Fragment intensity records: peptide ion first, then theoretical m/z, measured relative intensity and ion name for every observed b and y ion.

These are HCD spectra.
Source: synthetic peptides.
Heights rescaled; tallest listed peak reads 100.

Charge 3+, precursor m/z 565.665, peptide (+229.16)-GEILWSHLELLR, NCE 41
175.119 44 y1
287.192 5 b1
288.203 5 y2
390.740 15 y6^2+
401.287 21 y3
416.234 88 b2
434.256 2 y7^2+
526.790 5 b7^2+
527.296 3 y8^2+
529.318 100 b3
530.330 60 y4
583.332 2 b8^2+
583.838 2 y9^2+
642.402 84 b4
643.414 86 y5
647.853 3 b9^2+
780.473 24 y6
828.482 16 b5
867.505 31 y7
915.514 20 b6
1053.584 13 y8
1166.668 3 y9

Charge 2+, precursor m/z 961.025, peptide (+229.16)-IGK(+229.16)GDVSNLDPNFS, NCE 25
343.254 2 b1
464.214 20 y4
579.241 3 y5
615.366 2 b8^2+
671.908 5 b9^2+
729.422 100 b10^2+
777.948 2 b11^2+
834.970 12 b12^2+
908.504 15 b13^2+
929.582 4 b5
992.468 1 y9
1028.651 1 b6
1342.809 2 b9
1457.836 7 b10

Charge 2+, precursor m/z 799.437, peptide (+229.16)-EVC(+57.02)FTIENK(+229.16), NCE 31
359.213 100 b1
376.276 68 y1
458.281 58 b2
490.319 70 y2
618.312 44 b3
619.361 41 y3
732.445 48 y4
765.380 30 b4
833.493 57 y5
866.428 43 b5
979.512 39 b6
980.561 45 y6
1108.555 48 b7
1140.592 86 y7
1222.598 17 b8
1239.661 68 y8

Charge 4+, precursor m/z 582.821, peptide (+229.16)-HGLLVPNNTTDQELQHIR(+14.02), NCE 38
189.135 21 y1
212.629 5 b2^2+
220.142 3 y3^2+
269.171 20 b3^2+
302.219 12 y2
325.713 24 b4^2+
340.714 2 y5^2+
367.229 9 b1
405.235 1 y6^2+
424.251 28 b2
439.278 24 y3
469.264 3 y7^2+
526.778 4 y8^2+
527.266 10 y13^3+
537.335 100 b3
567.336 25 y4
577.302 6 y9^2+
627.826 5 y10^2+
650.419 93 b4
680.420 18 y5
684.847 5 y11^2+
741.868 6 y12^2+
749.487 28 b5
790.395 13 y13^2+
809.463 13 y6
937.521 12 y7
1052.548 12 y8
1153.596 11 y9
1254.644 4 y10
1368.687 4 y11

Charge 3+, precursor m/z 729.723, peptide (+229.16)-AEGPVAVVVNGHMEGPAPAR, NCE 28
175.119 10 y1
343.209 30 y3
430.250 10 b2
483.235 50 y9^2+
487.271 10 b3
511.299 20 y5
511.745 30 y10^2+
568.320 60 y6
568.767 40 y11^2+
618.301 40 y12^2+
667.835 30 y13^2+
680.383 60 b12^2+
683.393 30 b5
697.363 60 y7
745.903 40 b13^2+
754.430 100 b6
810.424 50 b14^2+
828.403 60 y8
838.935 20 b15^2+
853.498 80 b7
922.980 30 b17^2+
952.567 40 b8
965.462 20 y9
1007.025 10 b19^2+
1022.484 40 y10
1051.635 20 b9
1136.527 60 y11
1165.678 10 b10
1222.699 20 b11
1235.595 50 y12
1334.663 20 y13

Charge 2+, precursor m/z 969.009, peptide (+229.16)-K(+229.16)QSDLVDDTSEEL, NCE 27
132.102 2 y1
261.145 2 y2
390.187 1 y3
477.219 1 y4
565.353 18 b6^2+
578.267 2 y5
587.428 4 b1
622.866 61 b7^2+
680.380 73 b8^2+
693.294 1 y6
715.487 3 b2
730.904 27 b9^2+
774.419 22 b10^2+
802.519 1 b3
808.321 1 y7
838.941 64 b11^2+
903.462 100 b12^2+
917.546 14 b4
1020.473 3 y9
1030.630 4 b5
1129.698 7 b6
1244.725 3 b7
1359.752 3 b8
1460.800 2 b9

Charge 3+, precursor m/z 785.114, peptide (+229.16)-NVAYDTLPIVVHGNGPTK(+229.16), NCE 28
470.264 83 y7^2+
519.798 33 y8^2+
574.376 17 y3
631.398 33 y4
674.401 33 y11^2+
745.441 33 y5
776.440 50 b12^2+
792.409 17 b5
802.462 100 y6
804.951 33 b13^2+
861.972 17 b14^2+
890.483 17 b15^2+
893.457 17 b6
939.521 50 y7
1006.541 67 b7
1414.814 17 b11

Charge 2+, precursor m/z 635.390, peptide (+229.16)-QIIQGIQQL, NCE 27
132.102 4 y1
260.160 28 y2
358.229 4 b1
388.219 14 y3
471.313 12 b2
558.325 2 y5
584.397 35 b3
686.383 3 y6
712.456 37 b4
769.477 69 b5
882.561 100 b6
1010.620 60 b7
1138.678 2 b8

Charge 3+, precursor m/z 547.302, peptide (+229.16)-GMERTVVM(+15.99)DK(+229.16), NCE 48
287.192 17 b1
352.192 32 b4^2+
376.276 100 y1
402.715 13 b5^2+
418.232 38 b2
452.250 12 b6^2+
491.303 36 y2
501.784 7 b7^2+
547.275 48 b3
638.338 3 y3
703.376 7 b4
1264.623 8 b9

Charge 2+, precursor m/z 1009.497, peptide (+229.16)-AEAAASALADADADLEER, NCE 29
175.119 36 y1
301.207 28 b1
304.162 45 y2
430.250 53 b2
433.204 5 y3
501.287 46 b3
546.288 96 y4
572.324 57 b4
643.361 51 b5
661.315 7 y5
730.393 37 b6
732.352 100 y6
801.430 41 b7
847.379 9 y7
914.514 45 b8
918.416 98 y8
985.552 29 b9
1033.443 17 y9
1100.578 70 b10
1104.480 30 y10
1171.616 10 b11
1217.564 26 y11
1286.643 54 b12
1288.602 21 y12
1357.680 8 b13
1375.634 44 y13
1446.671 38 y14
1472.707 44 b14
1517.708 28 y15
1585.791 4 b15
1588.745 32 y16
1714.833 14 b16
1717.787 20 y17
1843.876 13 b17

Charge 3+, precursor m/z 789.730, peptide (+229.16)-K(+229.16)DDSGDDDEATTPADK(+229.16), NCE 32
330.200 29 y4^2+
351.731 11 b2^2+
376.276 32 y1
380.724 6 y5^2+
409.245 29 b3^2+
452.761 2 b4^2+
481.271 1 b5^2+
491.303 12 y2
538.785 28 b6^2+
562.340 12 y3
587.428 1 b1
596.298 30 b7^2+
653.812 50 b8^2+
659.393 100 y4
702.455 2 b2
718.333 47 b9^2+
753.852 49 b10^2+
760.440 23 y5
804.375 29 b11^2+
817.482 5 b3
854.899 25 b12^2+
861.488 18 y6
932.525 9 y7
938.944 2 b14^2+
996.458 6 b15^2+
1061.568 7 y8
1076.562 2 b6
1176.595 6 y9
1191.589 2 b7
1291.621 4 y10
1306.616 4 b8
1435.659 3 b9
1506.696 5 b10
1550.702 3 y13
1607.744 1 b11
1665.729 2 y14
1708.791 2 b12

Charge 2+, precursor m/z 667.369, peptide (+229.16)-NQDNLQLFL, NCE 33
132.102 3 y1
279.170 41 y2
344.213 5 b1
392.254 2 y3
472.272 10 b2
587.299 20 b3
701.342 80 b4
814.426 44 b5
942.484 100 b6
1055.568 37 b7
1202.637 1 b8

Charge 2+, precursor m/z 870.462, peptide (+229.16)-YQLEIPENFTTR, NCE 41
175.119 41 y1
276.167 8 y2
377.214 7 y3
393.234 57 b1
521.292 64 b2
524.283 7 y4
634.376 32 b3
638.326 26 y5
763.419 100 b4
767.368 2 y6
864.421 34 y7
876.503 33 b5
977.505 20 y8
1102.598 3 b7
1106.548 10 y9
1216.641 3 b8
1219.632 9 y10
1347.690 6 y11

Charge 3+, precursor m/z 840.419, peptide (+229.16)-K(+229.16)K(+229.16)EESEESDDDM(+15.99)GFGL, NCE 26
132.102 11 y1
189.123 47 y2
336.192 25 y3
393.213 11 y4
537.368 6 b3^2+
540.249 6 y5
601.889 11 b4^2+
645.405 3 b5^2+
655.276 6 y6
770.303 6 y7
774.448 31 b7^2+
817.964 11 b8^2+
875.477 53 b9^2+
932.991 42 b10^2+
990.504 89 b11^2+
1064.022 53 b12^2+
1092.533 100 b13^2+
1166.067 22 b14^2+
1194.578 19 b15^2+